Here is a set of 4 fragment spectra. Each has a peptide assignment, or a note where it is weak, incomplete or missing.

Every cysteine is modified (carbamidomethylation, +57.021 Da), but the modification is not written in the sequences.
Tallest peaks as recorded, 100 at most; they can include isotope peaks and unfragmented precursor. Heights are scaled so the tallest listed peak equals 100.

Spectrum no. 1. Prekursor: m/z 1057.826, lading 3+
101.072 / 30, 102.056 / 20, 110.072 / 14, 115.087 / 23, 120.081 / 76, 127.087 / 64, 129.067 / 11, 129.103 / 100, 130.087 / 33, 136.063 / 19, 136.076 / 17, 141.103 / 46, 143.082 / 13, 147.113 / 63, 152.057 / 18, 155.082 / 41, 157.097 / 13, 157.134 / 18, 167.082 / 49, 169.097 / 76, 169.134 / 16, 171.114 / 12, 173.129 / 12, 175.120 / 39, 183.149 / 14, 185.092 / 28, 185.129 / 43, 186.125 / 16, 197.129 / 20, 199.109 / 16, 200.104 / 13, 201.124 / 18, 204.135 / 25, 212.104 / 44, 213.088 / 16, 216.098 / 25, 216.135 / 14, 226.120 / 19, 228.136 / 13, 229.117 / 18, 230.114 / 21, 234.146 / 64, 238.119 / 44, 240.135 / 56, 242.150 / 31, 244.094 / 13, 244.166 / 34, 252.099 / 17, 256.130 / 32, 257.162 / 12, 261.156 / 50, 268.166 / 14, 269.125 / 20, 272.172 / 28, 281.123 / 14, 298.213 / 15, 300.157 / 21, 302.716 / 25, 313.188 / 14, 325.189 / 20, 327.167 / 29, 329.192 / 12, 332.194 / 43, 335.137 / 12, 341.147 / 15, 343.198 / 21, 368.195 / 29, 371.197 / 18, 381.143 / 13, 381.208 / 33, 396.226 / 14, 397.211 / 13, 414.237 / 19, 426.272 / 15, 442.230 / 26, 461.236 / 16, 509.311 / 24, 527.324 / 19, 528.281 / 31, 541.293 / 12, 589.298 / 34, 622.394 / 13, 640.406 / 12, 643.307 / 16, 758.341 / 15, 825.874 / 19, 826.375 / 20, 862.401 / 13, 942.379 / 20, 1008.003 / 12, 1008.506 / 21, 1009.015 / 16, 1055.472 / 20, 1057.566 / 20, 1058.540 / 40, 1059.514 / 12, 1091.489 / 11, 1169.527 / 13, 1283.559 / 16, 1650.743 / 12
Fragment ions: 101.072 = Q immonium; 120.081 = F immonium; 129.103 = y1-H2O; 130.087 = y1-NH3; 147.113 = y1; 157.134 = a2; 185.129 = b2; 212.104 = internal SAA-H2O; 216.135 = y2-H2O; 230.114 = internal SAA; 234.146 = y2; 240.135 = internal AAP; 256.130 = y4-NH3++; 298.213 = b3; 313.188 = internal AIQ; 325.189 = internal IQT-H2O; 327.167 = internal PSAA; 343.198 = internal IQT; 368.195 = internal PAAQ; 381.208 = y3; 414.237 = internal AIQT; 426.272 = b4; 509.311 = b5-H2O; 527.324 = b5; 528.281 = y4; 622.394 = b6-H2O; 640.406 = b6; 643.307 = y5; 758.341 = y6; 825.874 = y15-H3PO4++; 826.375 = y15-H3PO4++ iso1; 942.379 = y8-H3PO4; 1055.472 = y9-H3PO4; 1169.527 = y10-H3PO4; 1283.559 = y11-H3PO4; 1650.743 = y15-H3PO4
Peptide call: IAIQTLQNTNPSAAPAAQNNLS(+79.97)DDDFFSK
Est. probability: 99%
Theoretical neutral mass: 3170.4558 Da
Source protein: Protein transport protein sec31 (sec31, Q873A1)

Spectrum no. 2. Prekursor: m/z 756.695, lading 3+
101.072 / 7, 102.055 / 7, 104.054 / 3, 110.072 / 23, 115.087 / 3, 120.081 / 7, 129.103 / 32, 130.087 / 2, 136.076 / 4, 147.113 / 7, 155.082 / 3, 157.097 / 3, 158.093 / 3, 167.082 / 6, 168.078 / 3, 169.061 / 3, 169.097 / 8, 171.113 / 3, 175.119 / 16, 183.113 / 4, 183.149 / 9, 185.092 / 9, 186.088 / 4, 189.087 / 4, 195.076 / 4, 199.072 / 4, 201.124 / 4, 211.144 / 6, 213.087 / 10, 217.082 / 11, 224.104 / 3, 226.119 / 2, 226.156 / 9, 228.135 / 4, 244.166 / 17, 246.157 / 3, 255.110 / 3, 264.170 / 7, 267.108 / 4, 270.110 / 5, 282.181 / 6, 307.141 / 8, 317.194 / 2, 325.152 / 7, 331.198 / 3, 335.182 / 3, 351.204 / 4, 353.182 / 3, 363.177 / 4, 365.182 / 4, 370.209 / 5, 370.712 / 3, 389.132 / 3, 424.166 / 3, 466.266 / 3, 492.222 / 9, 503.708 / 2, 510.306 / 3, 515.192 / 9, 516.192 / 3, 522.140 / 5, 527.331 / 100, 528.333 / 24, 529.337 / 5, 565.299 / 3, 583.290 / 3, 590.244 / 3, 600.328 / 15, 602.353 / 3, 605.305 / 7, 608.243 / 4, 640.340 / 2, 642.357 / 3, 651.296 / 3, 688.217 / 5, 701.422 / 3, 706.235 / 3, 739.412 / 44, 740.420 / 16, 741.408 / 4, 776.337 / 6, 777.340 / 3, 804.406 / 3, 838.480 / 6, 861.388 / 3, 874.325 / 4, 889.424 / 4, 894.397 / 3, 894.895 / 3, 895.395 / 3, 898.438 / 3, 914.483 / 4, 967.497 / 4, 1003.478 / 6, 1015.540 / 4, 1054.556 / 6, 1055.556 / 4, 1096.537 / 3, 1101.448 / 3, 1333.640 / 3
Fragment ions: 102.055 = E immonium; 158.093 = y1-NH3; 175.119 = y1; 228.135 = b3; 246.157 = y2; 264.170 = y5++; 282.181 = internal PAI; 317.194 = y3; 353.182 = internal PSPA; 370.209 = y7++; 370.712 = y7++ iso1; 466.266 = internal PSPAI; 510.306 = y5-NH3; 522.140 = internal PS(+79.97)PC; 527.331 = y5; 528.333 = y5 iso1; 529.337 = y5 iso2; 565.299 = internal PDPLAA; 642.357 = y6; 651.296 = b7-H3PO4; 739.412 = y7; 740.420 = y7 iso1; 838.480 = y8; 1003.478 = b11-H3PO4; 1054.556 = y10; 1055.556 = y10 iso1; 1101.448 = b11
Peptide call: GGIPS(+79.97)PCPSPAISEVPDPLAAR
Est. probability: 50%
Not ruled out: GGIPSPCPS(+79.97)PAISEVPDPLAAR 45%
Source protein: Inositol hexakisphosphate and diphosphoinositol-pentakisphosphate kinase (NCU07010, V5IPD8)

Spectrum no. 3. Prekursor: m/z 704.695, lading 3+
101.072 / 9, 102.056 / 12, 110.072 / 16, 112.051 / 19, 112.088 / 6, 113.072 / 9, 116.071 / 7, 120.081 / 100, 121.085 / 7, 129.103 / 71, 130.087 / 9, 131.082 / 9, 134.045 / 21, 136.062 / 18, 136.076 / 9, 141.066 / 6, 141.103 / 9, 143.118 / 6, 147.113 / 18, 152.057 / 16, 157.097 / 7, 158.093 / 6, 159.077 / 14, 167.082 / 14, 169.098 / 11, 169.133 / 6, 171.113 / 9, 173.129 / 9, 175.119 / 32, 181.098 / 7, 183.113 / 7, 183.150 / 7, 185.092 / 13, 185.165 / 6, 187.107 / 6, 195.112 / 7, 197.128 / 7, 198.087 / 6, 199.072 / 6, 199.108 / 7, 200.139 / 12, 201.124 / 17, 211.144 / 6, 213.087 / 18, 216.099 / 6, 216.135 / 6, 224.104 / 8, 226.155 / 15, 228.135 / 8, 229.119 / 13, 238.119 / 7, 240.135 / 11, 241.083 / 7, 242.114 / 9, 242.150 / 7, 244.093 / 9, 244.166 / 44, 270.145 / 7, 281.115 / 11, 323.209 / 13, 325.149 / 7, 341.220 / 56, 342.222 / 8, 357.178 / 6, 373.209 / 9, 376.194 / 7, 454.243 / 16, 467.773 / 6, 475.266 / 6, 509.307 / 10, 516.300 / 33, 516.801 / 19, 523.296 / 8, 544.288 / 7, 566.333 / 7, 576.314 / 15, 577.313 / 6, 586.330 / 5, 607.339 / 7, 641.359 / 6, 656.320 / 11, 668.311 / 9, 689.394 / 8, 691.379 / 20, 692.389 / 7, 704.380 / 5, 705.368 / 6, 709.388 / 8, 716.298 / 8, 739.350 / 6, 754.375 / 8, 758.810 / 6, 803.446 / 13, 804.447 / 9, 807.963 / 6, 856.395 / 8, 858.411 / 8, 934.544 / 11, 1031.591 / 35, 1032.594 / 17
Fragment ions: 102.056 = E immonium; 129.103 = y1-H2O; 130.087 = y1-NH3; 131.082 = a2; 141.066 = b2-H2O; 147.113 = y1; 159.077 = b2; 171.113 = y3++; 226.155 = y2-H2O; 242.114 = b3-H3PO4; 244.166 = y2; 270.145 = internal PTA; 323.209 = y3-H2O; 341.220 = y3; 342.222 = y3 iso1; 357.178 = internal TGPT; 467.773 = y9++; 509.307 = y5; 516.300 = y10++; 516.801 = y10++ iso1; 691.379 = y7-H2O; 709.388 = y7; 807.963 = y16++; 934.544 = y9; 1031.591 = y10; 1032.594 = y10 iso1
Peptide call: AST(+79.97)TGPTASKVPPKAEPAPPK
Est. probability: 40%
Not ruled out: ASTT(+79.97)GPTASKVPPKAEPAPPK 30%; ASTTGPTAS(+79.97)KVPPKAEPAPPK 15%; ASTTGPT(+79.97)ASKVPPKAEPAPPK 5%
Source protein: Stromal membrane-associated protein (NCU03890, Q7RZD7)

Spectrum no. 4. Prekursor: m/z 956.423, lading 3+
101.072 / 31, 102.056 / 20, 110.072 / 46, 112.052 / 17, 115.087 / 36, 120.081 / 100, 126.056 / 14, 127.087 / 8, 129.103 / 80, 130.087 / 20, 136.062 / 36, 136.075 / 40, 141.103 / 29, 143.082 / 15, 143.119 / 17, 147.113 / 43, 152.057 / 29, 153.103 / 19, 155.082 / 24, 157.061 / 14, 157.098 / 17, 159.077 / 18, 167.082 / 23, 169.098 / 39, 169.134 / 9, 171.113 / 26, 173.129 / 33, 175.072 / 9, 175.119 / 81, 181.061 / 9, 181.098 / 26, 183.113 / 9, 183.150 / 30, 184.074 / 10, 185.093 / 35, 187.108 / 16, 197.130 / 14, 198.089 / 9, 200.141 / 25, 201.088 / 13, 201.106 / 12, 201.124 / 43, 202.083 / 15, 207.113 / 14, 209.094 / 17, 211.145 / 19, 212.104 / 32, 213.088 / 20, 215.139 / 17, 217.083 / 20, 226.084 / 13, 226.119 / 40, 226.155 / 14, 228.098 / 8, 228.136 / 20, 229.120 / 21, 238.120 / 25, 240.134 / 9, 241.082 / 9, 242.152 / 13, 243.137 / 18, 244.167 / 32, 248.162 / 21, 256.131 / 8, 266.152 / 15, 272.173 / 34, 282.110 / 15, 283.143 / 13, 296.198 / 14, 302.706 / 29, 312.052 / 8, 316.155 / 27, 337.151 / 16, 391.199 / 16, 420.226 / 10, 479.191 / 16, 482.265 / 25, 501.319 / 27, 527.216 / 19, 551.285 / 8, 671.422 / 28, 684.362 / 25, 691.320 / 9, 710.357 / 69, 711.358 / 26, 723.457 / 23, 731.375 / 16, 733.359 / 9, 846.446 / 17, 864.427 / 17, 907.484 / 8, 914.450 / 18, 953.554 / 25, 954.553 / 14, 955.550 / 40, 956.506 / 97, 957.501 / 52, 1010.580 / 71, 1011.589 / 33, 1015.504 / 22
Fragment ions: 101.072 = Q immonium; 120.081 = F immonium; 129.103 = y1-H2O; 130.087 = y1-NH3; 147.113 = y1; 157.061 = b2-H2O; 175.072 = b2; 228.098 = b3-H2O; 248.162 = y2; 482.265 = y4; 710.357 = y6; 711.358 = y6 iso1; 914.450 = y8; 1015.504 = y9
Peptide call: SSADTTPPPQLDTLS(+79.97)NM(+15.99)TGFPMSFTK
Est. probability: 30%
Not ruled out: SSADTT(+79.97)PPPQLDTLSNM(+15.99)TGFPMSFTK 30%; SSADT(+79.97)TPPPQLDTLSNM(+15.99)TGFPMSFTK 10%; SSADTTPPPQLDT(+79.97)LSNM(+15.99)TGFPMSFTK 10%
Source protein: C2H2-type domain-containing protein (NCU00073, Q7RX77)

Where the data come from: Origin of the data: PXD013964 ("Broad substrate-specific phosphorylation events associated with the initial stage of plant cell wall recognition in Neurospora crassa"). The biological source of the sample is Neurospora crassa. Digestion enzyme: trypsin. Instrument = Q Exactive.